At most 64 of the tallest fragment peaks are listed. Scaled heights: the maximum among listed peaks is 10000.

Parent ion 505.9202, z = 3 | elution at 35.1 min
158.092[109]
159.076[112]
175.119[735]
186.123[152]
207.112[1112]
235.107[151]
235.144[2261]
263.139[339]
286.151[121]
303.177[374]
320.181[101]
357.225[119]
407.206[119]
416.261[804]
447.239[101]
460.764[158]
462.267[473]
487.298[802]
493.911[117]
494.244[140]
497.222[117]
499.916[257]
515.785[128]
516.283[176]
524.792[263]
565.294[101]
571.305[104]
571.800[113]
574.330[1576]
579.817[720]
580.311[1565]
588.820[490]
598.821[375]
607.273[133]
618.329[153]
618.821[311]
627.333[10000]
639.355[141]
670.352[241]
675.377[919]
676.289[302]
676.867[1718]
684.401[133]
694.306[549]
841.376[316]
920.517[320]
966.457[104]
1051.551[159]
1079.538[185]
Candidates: {"(cam)-KYEESFTSALQR": "leaning", "K(cam)YEESFTSALQR": "doubtful"}
Too few site-determining ions to place the modification firmly.
Measured neutral mass: 1514.739 Da
Matched peaks, taking the likeliest candidate:
m/z 158.092: y1-NH3
m/z 175.119: y1
m/z 186.123: b1
m/z 286.151: y2-NH3
m/z 303.177: y2
m/z 416.261: y3
m/z 487.298: y4
m/z 499.916: p-H2O+++
m/z 574.330: y5
m/z 607.273: b4
m/z 675.377: y6
m/z 676.289: b5-H2O
m/z 694.306: b5
m/z 841.376: b6

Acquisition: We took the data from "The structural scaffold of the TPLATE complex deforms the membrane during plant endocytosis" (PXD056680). The sample is from Arabidopsis thaliana. The sample was digested using trypsin.